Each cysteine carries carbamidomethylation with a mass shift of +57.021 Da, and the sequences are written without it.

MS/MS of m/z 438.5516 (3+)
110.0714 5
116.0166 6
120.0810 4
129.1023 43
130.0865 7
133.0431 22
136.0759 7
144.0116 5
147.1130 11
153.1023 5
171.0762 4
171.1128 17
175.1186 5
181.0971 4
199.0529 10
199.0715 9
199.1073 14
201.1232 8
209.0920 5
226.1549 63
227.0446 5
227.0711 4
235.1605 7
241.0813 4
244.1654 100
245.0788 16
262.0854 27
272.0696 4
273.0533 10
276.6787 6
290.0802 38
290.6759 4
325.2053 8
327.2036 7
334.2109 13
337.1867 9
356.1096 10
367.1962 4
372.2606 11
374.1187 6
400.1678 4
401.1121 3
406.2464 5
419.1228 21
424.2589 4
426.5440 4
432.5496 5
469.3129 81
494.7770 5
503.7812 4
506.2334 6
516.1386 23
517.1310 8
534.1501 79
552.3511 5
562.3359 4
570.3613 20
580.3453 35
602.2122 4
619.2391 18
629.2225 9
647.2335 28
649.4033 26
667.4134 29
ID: CEEDLPTPKPK, probability 99%
Elemental formula: C56H92N14O20S
Calculated mass: 1312.6333 Da
Precursor error: -0.3 ppm
Intensity explained: 81%
Observed mass: 1312.633 Da
Residues the ladder does not order: C1-E2
Fragment ions:
110.0714 5 unknown
116.0166 6 unknown
120.0810 4 unknown
129.1023 43 y1-H2O+
130.0865 7 y1-NH3+
133.0431 22 a1+
136.0759 7 unknown
144.0116 5 unknown
147.1130 11 y1+
153.1023 5 unknown
171.0762 4 unknown
171.1128 17 internal PT-CO
175.1186 5 unknown
181.0971 4 internal PT-H2O
199.0529 10 unknown
199.0715 9 unknown
199.1073 14 internal PT
201.1232 8 unknown
209.0920 5 unknown
226.1549 63 y2-H2O+
227.0446 5 unknown
227.0711 4 unknown
235.1605 7 y4++
241.0813 4 unknown
244.1654 100 y2+
245.0788 16 internal ED
262.0854 27 a2+
272.0696 4 b2-H2O+
273.0533 10 unknown
276.6787 6 y5-H2O++
290.0802 38 b2+
290.6759 4 unknown
325.2053 8 y6-H2O++
327.2036 7 internal TPK
334.2109 13 y6++
337.1867 9 unknown
356.1096 10 internal EED-H2O
367.1962 4 unknown
372.2606 11 y3+
374.1187 6 internal EED
400.1678 4 unknown
401.1121 3 b3-H2O+
406.2464 5 unknown
419.1228 21 b3+
424.2589 4 internal PTPK
426.5440 4 unknown
432.5496 5 precursor-H2O+++
469.3129 81 y4+
494.7770 5 unknown
503.7812 4 y9-H2O++
506.2334 6 unknown
516.1386 23 b4-H2O+
517.1310 8 unknown
534.1501 79 b4+
552.3511 5 y5-H2O+
562.3359 4 unknown
570.3613 20 y5+
580.3453 35 unknown
602.2122 4 unknown
619.2391 18 a5+
629.2225 9 b5-H2O+
647.2335 28 b5+
649.4033 26 y6-H2O+
667.4134 29 y6+

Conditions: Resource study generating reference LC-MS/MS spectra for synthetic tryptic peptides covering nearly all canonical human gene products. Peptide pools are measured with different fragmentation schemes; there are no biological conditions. Recorded for this sample: run type: standard. Fragment ions were generated by HCD. Sample: chemically synthesised peptides.